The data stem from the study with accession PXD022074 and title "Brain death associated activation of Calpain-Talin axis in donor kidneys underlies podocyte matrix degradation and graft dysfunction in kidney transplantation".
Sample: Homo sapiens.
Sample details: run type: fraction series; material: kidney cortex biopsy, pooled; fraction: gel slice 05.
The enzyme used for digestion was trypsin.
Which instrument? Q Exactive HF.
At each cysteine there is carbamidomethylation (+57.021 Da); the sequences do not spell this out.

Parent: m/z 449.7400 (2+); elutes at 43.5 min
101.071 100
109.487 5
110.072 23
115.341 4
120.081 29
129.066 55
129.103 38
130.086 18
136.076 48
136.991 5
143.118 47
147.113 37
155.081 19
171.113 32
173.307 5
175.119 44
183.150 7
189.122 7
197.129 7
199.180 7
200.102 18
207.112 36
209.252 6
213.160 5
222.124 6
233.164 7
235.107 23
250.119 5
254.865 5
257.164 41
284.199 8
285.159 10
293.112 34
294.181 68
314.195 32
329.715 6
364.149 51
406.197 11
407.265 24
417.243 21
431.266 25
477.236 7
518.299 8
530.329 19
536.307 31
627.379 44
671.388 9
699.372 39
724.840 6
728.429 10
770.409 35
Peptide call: GAAYEIFK
Confidence: 90%
Mods: none
Chemical formula: C43H63N9O12
Calculated mass: 897.4596 Da
Mass error: +6.5 ppm
Cleavages seen: 6 of 7
Source protein: ATP-dependent translocase ABCB1 (ABCB1, P08183)
Taxon: Homo sapiens
Neutral mass: 897.465 Da
Interpreted peaks:
101.071 100 a2
109.487 5 ?
110.072 23 ?
115.341 4 ?
120.081 29 imm(F)
129.066 55 b2
129.103 38 y1-H2O
130.086 18 y1-NH3
136.076 48 imm(Y)
136.991 5 ?
143.118 47 ?
147.113 37 y1
155.081 19 ?
171.113 32 ?
173.307 5 ?
175.119 44 ?
183.150 7 ?
189.122 7 ?
197.129 7 ?
199.180 7 ?
200.102 18 b3
207.112 36 internal-AY-CO
209.252 6 ?
213.160 5 ?
222.124 6 ?
233.164 7 ?
235.107 23 internal-AY
250.119 5 ?
254.865 5 ?
257.164 41 ?
284.199 8 ?
285.159 10 ?
293.112 34 internal-YE
294.181 68 y2
314.195 32 ?
329.715 6 ?
364.149 51 internal-AYE
406.197 11 internal-YEI
407.265 24 y3
417.243 21 ?
431.266 25 ?
477.236 7 internal-AYEI
518.299 8 y4-H2O
530.329 19 ?
536.307 31 y4
627.379 44 ?
671.388 9 ?
699.372 39 y5
724.840 6 ?
728.429 10 ?
770.409 35 y6